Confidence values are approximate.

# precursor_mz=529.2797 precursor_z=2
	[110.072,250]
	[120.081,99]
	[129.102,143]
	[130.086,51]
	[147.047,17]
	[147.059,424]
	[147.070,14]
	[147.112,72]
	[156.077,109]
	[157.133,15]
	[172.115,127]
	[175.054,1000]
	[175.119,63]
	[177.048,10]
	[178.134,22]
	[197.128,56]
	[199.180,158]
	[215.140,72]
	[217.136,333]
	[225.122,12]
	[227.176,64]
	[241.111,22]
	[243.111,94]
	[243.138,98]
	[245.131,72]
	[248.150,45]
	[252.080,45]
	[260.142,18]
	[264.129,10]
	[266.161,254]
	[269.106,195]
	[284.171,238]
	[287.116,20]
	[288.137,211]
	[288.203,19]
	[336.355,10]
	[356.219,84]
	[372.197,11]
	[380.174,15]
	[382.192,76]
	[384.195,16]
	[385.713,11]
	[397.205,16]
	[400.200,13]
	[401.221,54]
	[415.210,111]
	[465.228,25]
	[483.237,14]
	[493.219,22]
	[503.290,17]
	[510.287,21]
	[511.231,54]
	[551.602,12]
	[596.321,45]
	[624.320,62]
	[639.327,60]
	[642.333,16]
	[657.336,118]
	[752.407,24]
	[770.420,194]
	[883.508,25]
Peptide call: (+43.01)-MILEIMHK
Confidence in the match: good, 90%
Mods: carbamylation on the N-terminus | Elemental formula: C46H80N12O12S2 | Calculated mass: 1056.5460 Da | Precursor mass error: -1.1 ppm | Explained intensity: 78% | Backbone bonds with an ion: 6 of 7 | Protein match: Insulin-like growth factor 2 mRNA-binding protein 1 (IGF2BP1, Q9NZI8) | Taxon: Homo sapiens | Precursor neutral mass: 1056.545 Da | Stretches of unproven order: E4-I5
Annotated peaks: 110.072 imm H | 129.102 y1-H2O | 130.086 y1-NH3 | 147.059 a1 | 147.112 y1 | 175.054 b1 | 199.180 internal IL-CO | 217.136 internal IM-CO | 227.176 internal IL | 241.111 internal MH-CO | 245.131 internal IM | 260.142 a2 | 266.161 y2-H2O | 269.106 internal MH | 284.171 y2 | 288.137 b2 | 356.219 internal ILE | 382.192 internal IMH | 385.713 y6(2+) | 401.221 b3 | 415.210 y3 | 510.287 y4-H2O | 511.231 internal EIMH | 639.327 y5-H2O | 657.336 y5 | 752.407 y6-H2O | 770.420 y6 | 883.508 y7

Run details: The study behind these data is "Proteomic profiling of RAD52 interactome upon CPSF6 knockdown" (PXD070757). Source species: Homo sapiens. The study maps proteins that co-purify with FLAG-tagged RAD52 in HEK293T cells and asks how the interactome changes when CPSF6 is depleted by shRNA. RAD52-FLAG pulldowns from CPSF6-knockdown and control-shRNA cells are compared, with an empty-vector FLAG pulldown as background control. Recorded for this sample: strain: HEK293T; material: cells; genotype: control shRNA; treatment: RAD52-FLAG bait; extract: anti-FLAG immunoprecipitation. Digest: trypsin. The spectra come from Q Exactive, and fragmentation was by HCD.